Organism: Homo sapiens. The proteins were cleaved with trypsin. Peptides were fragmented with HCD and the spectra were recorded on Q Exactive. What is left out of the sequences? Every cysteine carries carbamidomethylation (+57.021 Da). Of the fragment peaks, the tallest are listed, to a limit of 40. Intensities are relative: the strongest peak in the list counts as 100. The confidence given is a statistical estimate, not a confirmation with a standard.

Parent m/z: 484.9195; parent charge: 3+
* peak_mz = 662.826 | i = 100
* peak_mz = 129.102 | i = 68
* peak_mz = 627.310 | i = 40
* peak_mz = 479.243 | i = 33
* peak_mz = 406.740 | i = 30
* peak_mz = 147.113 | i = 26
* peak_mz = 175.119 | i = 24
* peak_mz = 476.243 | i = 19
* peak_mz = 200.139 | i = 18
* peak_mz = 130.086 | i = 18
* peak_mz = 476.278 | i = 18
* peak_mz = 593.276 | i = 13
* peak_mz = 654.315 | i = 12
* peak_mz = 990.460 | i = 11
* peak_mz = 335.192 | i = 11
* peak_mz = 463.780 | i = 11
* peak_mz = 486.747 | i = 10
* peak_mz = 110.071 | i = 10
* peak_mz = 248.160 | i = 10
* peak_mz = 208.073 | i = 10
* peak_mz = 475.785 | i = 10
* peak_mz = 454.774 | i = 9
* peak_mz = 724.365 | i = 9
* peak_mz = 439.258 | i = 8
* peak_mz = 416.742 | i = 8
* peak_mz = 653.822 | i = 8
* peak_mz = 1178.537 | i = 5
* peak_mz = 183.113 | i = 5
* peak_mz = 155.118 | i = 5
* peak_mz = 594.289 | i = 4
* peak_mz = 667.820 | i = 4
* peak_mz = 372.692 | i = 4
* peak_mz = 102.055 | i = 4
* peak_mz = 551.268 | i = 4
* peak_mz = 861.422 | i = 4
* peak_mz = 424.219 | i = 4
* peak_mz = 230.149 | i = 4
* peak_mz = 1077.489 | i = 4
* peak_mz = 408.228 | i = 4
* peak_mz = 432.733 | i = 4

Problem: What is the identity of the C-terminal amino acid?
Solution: Lysine [K].

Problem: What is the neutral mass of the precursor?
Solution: By the relation M = (m/z − 1.00728) × 3, M is 1451.737 Da.

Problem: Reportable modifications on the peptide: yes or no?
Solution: Modifications to report: none.

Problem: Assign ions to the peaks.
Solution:
147.113: y1
248.160: y2
335.192: y3
593.276: y5
627.310: y10²⁺
662.826: y11²⁺
200.139: b2
653.822: b11²⁺
129.102: y1-H2O
130.086: y1-NH3
230.149: y2-H2O
654.315: y11-NH3²⁺
183.113: b2-NH3
372.692: b6-NH3²⁺
486.747: b8-NH3²⁺
551.268: b9-NH3²⁺
594.289: b10-H2O²⁺
479.243: prec-NH3³⁺
102.055: immonium E

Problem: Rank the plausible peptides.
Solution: {"KAYRNQVEESTK": "98%"}

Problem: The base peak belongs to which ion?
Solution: What appears at m/z 662.826 is y11²⁺, namely the last 11 residues (AYRNQVEESTK), charge 2+.

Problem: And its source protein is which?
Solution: Sarcolemmal membrane-associated protein (SLMAP, Q14BN4), residues 532 to 543.